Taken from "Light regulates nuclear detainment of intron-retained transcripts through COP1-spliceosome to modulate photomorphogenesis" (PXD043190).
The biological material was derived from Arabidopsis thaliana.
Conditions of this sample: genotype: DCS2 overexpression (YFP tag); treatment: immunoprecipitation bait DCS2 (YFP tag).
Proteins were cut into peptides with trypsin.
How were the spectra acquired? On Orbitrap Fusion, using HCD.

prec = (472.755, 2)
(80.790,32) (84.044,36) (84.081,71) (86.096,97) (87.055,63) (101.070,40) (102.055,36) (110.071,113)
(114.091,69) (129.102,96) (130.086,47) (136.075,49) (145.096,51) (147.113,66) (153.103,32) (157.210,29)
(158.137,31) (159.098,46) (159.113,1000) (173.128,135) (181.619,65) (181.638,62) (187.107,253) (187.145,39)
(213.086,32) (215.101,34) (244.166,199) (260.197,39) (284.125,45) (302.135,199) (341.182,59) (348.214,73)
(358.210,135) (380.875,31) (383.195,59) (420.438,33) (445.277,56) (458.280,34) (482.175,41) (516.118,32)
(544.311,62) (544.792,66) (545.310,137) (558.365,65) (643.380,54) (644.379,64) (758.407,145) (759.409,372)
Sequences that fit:
1. SVDVSVNPK	high, 99%
PTMs: none
Elemental formula: C40H69N11O15
Monoisotopic mass: 943.4975 Da
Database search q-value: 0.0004
Stretches of unproven order: S1-V2, S5-V6
Peak identities: 84.081 -> imm. K-NH3 | 87.055 -> imm. N | 129.102 -> y1-H2O | 130.086 -> y1-NH3 | 147.113 -> y1 | 159.113 -> a2 | 187.107 -> b2 | 215.101 -> int VD | 244.166 -> y2 | 284.125 -> b3-H2O | 302.135 -> b3 | 341.182 -> y3-NH3 | 358.210 -> y3 | 383.195 -> b4-H2O | 544.311 -> y5 | 643.380 -> y6 | 758.407 -> y7